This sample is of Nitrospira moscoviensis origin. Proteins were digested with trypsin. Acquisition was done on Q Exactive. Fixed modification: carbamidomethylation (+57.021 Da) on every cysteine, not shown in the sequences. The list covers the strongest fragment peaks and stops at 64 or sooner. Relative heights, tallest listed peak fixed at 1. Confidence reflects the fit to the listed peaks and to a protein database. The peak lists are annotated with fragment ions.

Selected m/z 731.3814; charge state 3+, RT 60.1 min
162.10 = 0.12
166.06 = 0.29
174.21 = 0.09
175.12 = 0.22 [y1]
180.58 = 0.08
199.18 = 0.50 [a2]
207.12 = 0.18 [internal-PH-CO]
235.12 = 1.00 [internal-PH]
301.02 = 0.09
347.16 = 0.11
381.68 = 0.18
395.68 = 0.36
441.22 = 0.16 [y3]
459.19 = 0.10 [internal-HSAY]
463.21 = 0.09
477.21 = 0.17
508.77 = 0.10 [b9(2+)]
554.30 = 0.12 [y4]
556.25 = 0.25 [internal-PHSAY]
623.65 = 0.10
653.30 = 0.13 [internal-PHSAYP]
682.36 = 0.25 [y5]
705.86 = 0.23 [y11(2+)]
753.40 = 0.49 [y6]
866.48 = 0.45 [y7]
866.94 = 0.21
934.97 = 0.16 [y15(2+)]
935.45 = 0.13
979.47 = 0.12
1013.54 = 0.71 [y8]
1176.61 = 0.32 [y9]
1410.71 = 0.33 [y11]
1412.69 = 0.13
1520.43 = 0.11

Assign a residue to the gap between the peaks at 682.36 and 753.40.
Here the gap is 71.04, a match for alanine (A) with its residue mass of 71.04.

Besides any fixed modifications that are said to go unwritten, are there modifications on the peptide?
Nope.

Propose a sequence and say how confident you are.
LLPHSAYPHYFLAQIHER, firm, 99%

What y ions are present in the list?
y1, y3, y4, y5, y6, y7, y8, y9, y11 and y15.

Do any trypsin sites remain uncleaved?
There are none.